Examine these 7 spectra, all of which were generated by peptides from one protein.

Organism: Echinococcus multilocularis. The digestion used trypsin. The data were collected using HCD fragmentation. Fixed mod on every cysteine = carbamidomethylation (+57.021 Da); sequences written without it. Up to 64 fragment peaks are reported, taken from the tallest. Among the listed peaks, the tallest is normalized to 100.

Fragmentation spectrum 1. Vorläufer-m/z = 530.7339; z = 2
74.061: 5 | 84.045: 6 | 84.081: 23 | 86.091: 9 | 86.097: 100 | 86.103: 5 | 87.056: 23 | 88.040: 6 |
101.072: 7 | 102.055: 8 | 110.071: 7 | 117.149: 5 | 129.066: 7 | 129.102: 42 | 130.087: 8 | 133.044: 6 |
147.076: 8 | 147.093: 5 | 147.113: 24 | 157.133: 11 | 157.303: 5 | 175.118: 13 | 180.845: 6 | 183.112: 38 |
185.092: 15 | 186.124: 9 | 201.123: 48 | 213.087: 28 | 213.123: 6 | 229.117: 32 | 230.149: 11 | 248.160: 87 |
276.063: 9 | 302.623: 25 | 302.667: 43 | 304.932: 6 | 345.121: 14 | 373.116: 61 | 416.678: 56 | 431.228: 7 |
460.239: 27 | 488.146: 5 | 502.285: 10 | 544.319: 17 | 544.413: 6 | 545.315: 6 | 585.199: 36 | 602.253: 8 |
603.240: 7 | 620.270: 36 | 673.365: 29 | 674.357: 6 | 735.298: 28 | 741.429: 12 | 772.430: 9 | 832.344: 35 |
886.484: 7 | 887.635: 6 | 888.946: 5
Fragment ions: 74.061: T immonium, 84.081: K-NH3 immonium, 86.097: L/I immonium, 88.040: D immonium, 129.102: y1-H2O, 130.087: y1-NH3, 133.044: C(cam) immonium, 147.113: y1, 185.092: DP-CO internal, 201.123: a2, 213.087: DP internal, 229.117: b2, 230.149: y2-H2O, 248.160: y2, 276.063: DC internal, 373.116: PDC internal, 416.678: y7++, 460.239: y4, 488.146: DPDC internal, 585.199: PDCPD internal, 602.253: y5-H2O, 603.240: y5-NH3, 620.270: y5, 735.298: y6, 832.344: y7
Candidate peptides:
#1 LDPDCPDTK (confidence 0.99)

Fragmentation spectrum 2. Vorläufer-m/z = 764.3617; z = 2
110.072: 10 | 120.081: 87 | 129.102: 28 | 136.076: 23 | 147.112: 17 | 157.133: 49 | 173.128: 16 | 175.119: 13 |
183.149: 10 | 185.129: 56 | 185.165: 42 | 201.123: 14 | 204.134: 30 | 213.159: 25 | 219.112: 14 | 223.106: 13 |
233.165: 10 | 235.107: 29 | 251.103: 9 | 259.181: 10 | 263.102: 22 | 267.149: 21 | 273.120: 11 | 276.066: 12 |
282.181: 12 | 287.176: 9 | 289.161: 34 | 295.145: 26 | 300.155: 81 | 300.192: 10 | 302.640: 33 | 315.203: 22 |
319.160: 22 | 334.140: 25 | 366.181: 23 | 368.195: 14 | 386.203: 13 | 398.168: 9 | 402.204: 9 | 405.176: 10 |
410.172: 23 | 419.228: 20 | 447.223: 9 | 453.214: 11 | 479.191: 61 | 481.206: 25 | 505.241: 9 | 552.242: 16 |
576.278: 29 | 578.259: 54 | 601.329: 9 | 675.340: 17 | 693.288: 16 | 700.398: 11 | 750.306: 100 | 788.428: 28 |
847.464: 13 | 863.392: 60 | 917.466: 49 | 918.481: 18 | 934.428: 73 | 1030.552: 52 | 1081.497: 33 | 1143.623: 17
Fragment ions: 120.081: F immonium, 129.102: y1-H2O, 147.112: y1, 157.133: a2, 185.129: b2, 204.134: y2, 219.112: FA internal, 235.107: DF-CO internal, 263.102: DF internal, 267.149: FF-CO internal, 276.066: CD internal, 295.145: FF internal, 300.155: b3, 319.160: y3, 334.140: ADF internal, 366.181: FFA internal, 410.172: DFF internal, 419.228: a4, 447.223: b4, 479.191: y4, 481.206: ADFF internal, 576.278: b5-H2O, 578.259: y5, 693.288: y6, 750.306: y7, 863.392: y8, 934.428: y9, 1081.497: y10
Candidate peptides:
#1 IADFFALGDVCDGK (confidence 0.99)
Apparently also in the isolation window: IGNTLLELVATDNR/2 at m/z 764.92, with 175.119: y1, 289.161: y2, 386.203: b4, 675.340: y6, 788.428: y7, 917.466: y8, 1030.552: y9

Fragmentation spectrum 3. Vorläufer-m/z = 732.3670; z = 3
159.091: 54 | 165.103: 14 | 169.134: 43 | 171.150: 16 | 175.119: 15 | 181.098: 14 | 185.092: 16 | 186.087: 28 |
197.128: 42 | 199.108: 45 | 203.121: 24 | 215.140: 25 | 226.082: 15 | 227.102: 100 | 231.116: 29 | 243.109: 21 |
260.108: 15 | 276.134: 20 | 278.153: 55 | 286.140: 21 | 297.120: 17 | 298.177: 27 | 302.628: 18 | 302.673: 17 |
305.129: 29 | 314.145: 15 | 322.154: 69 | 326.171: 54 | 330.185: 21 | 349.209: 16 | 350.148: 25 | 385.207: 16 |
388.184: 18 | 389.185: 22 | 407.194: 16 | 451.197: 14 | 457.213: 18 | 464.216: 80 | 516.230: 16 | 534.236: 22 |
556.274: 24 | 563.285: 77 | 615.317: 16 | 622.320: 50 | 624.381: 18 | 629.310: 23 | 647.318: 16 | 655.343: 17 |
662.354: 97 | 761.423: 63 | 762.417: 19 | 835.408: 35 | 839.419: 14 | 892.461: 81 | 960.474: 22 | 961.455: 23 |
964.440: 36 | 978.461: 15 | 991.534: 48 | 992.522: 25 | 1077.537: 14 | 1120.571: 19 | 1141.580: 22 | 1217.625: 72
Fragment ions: 159.091: W immonium, 186.087: AN internal, 197.128: TI-H2O internal, 199.108: PE-CO internal, 203.121: VM-CO internal, 215.140: TI internal, 227.102: PE internal, 231.116: VM internal, 243.109: NQ internal, 278.153: y2, 286.140: VGE internal, 314.145: ANQ internal, 322.154: a2, 326.171: PEV internal, 330.185: VMV internal, 350.148: b2, 385.207: VVGE internal, 389.185: y3-H2O, 407.194: y3, 451.197: b3, 457.213: PEVM internal, 464.216: y4, 534.236: b4-H2O, 563.285: y5, 647.318: b5-H2O, 655.343: PEVMVV internal, 662.354: y6, 761.423: y7, 892.461: y8, 978.461: b8, 991.534: y9, 1120.571: y10, 1217.625: y11
Candidate peptides:
#1 WYTTIANQPEVMVVVGEMK (confidence 0.99)

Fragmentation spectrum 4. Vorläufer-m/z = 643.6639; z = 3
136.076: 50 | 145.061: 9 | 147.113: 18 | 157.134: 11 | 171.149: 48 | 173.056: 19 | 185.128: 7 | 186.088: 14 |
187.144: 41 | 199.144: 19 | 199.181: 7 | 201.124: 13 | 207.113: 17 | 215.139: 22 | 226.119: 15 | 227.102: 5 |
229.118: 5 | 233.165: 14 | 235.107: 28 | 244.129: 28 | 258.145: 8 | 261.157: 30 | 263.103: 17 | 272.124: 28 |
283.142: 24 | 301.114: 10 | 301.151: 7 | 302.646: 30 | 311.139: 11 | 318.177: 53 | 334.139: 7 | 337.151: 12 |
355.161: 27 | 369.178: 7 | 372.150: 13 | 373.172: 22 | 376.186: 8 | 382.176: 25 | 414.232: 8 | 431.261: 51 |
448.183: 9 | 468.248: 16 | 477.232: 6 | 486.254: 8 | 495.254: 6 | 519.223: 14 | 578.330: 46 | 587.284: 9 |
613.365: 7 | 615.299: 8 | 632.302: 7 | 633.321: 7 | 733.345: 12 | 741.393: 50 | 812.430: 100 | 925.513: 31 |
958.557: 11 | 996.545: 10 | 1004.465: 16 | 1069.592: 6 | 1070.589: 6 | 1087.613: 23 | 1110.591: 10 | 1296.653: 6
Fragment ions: 136.076: Y immonium, 145.061: a2, 147.113: y1, 157.134: AI-CO internal, 173.056: b2, 185.128: AI internal, 186.088: AN internal, 187.144: TL-CO internal, 201.124: VT internal, 207.113: AY-CO internal, 215.139: TL internal, 235.107: AY internal, 244.129: a3, 258.145: GVT internal, 261.157: y2, 263.103: FD internal, 272.124: b3, 283.142: YF-CO internal, 301.114: DAN internal, 301.151: y3-NH3, 311.139: YF internal, 318.177: y3, 334.139: FDA internal, 355.161: b4-H2O, 372.150: DANA internal, 373.172: b4, 376.186: LFD internal, 382.176: AYF internal, 414.232: y4-NH3, 431.261: y4, 448.183: FDAN internal, 468.248: b5-H2O, 477.232: TLFD internal, 486.254: b5, 578.330: y5, 633.321: b6, 741.393: y6, 812.430: y7, 925.513: y8, 996.545: y9, 1004.465: b10, 1110.591: y10, 1296.653: y12
Candidate peptides:
#1 DGVTLFDANAIAYFLGNK (confidence 0.99)

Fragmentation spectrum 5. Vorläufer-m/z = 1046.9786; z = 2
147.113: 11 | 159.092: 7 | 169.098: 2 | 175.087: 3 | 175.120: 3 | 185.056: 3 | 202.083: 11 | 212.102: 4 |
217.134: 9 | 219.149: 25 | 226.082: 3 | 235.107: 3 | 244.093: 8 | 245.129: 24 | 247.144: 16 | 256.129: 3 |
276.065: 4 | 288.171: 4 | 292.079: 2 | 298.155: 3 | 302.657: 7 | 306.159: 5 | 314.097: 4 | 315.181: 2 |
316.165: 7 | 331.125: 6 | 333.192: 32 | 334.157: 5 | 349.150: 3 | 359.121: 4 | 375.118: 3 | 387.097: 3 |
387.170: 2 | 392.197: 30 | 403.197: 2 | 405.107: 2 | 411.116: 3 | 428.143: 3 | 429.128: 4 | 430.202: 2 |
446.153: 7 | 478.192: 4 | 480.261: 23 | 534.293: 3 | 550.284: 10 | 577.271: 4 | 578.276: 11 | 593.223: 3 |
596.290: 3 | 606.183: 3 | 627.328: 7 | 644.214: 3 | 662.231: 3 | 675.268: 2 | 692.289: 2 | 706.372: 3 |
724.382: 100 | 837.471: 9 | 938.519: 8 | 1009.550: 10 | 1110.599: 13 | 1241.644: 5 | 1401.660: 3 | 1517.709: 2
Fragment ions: 147.113: y1, 159.092: W immonium, 202.083: SN internal, 217.134: PF-CO internal, 219.149: a2, 226.082: NE-H2O internal, 235.107: FS internal, 244.093: NE internal, 245.129: PF internal, 247.144: b2, 276.065: DC internal, 292.079: CM internal, 306.159: FW-CO internal, 315.181: y2-H2O, 316.165: b3-H2O, 331.125: SNE internal, 333.192: y2, 334.157: FW internal, 349.150: FSN internal, 359.121: NED internal, 387.097: EDC-H2O internal, 392.197: PFF internal, 405.107: EDC internal, 446.153: SNED internal, 478.192: FSNE internal, 480.261: y3, 578.276: PFFW internal, 627.328: y4, 675.268: b6-NH3, 692.289: b6, 724.382: y5, 837.471: y6, 938.519: y7, 1009.550: y8, 1110.599: y9, 1241.644: y10, 1401.660: y11
Candidate peptides:
#1 VFSNEDCMTATIPFFWK (confidence 0.99)

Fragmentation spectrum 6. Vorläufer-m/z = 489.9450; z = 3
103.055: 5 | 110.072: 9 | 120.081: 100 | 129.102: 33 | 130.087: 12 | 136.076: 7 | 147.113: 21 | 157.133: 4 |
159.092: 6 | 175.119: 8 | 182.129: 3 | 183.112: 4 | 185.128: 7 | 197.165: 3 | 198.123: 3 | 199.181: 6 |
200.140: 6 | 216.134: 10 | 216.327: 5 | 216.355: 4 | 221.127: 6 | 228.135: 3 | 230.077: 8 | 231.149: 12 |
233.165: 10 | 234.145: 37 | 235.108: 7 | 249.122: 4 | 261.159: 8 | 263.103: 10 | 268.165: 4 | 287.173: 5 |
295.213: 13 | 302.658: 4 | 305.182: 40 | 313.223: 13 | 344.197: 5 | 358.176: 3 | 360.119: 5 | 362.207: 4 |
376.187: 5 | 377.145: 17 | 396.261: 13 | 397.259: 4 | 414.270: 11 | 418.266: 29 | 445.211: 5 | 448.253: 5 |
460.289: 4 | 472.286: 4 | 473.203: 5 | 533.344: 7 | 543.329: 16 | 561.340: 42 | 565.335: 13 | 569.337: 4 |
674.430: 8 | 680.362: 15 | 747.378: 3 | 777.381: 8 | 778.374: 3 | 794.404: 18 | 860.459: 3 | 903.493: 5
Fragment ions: 120.081: F immonium, 129.102: y1-H2O, 130.087: y1-NH3, 147.113: y1, 157.133: AL-CO internal, 182.129: b2-H2O, 183.112: b2-NH3, 185.128: AL internal, 200.140: b2, 216.134: y2-H2O, 221.127: TF-CO internal, 228.135: LN internal, 230.077: ND internal, 233.165: FL-CO internal, 234.145: y2, 235.108: DF-CO internal, 249.122: TF internal, 261.159: FL internal, 263.103: DF internal, 287.173: y3-H2O, 295.213: b3-H2O, 305.182: y3, 313.223: b3, 344.197: LTF-H2O internal, 362.207: LTF internal, 376.187: DFL internal, 377.145: NDF internal, 396.261: b4-H2O, 414.270: b4, 418.266: y4, 533.344: a5, 543.329: b5-H2O, 561.340: b5, 565.335: y5, 674.430: b6, 680.362: y6, 777.381: y7-NH3, 794.404: y7, 903.493: b8
Candidate peptides:
#1 KALTFLNDFLASK (confidence 0.99)

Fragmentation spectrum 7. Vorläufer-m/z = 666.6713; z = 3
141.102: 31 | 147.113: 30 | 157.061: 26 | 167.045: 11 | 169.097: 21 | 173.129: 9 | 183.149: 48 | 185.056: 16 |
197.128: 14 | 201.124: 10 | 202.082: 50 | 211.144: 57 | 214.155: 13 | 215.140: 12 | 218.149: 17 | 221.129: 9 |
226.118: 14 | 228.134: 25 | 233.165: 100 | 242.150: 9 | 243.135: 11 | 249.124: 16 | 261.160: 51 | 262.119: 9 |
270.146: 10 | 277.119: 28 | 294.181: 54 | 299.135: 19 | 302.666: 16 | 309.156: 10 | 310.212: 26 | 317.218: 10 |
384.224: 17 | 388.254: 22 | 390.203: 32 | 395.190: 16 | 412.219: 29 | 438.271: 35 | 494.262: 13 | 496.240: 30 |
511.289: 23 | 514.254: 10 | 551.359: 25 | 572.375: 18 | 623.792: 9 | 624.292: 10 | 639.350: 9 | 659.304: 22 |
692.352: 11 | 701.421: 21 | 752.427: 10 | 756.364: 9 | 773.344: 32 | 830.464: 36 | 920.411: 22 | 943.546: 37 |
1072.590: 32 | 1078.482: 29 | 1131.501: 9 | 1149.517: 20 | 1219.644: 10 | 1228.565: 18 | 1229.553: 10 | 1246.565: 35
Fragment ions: 147.113: y1, 185.056: b2-NH3, 202.082: b2, 226.118: PAG internal, 294.181: y2, 299.135: b3, 310.212: PLV internal, 384.224: a4, 395.190: b4-NH3, 412.219: b4, 438.271: PLVQ internal, 494.262: b5-NH3, 496.240: y4, 511.289: b5, 551.359: PLVQL internal, 623.792: y11++, 624.292: y11++ M+1, 639.350: b6, 659.304: y5, 752.427: b7, 773.344: y6, 920.411: y7, 1078.482: y9, 1131.501: y10-H2O, 1149.517: y10, 1228.565: y11-H2O, 1229.553: y11-NH3, 1246.565: y11
Candidate peptides:
#1 SNPLVQLPAGTFNYSDFK (confidence 0.99)

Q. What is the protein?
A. Eukaryotic translation elongation factor 1 (EmuJ_000113800, A0A087VYS3).

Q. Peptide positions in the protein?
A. DGVTLFDANAIAYFLGNK (61-78), KALTFLNDFLASK (131-143), WYTTIANQPEVMVVVGEMK (184-202), SNPLVQLPAGTFNYSDFK (262-279), VFSNEDCMTATIPFFWK (281-297), LDPDCPDTK (387-395), IADFFALGDVCDGK (398-411).

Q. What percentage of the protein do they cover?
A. 108 of 420 residues, which is 26%.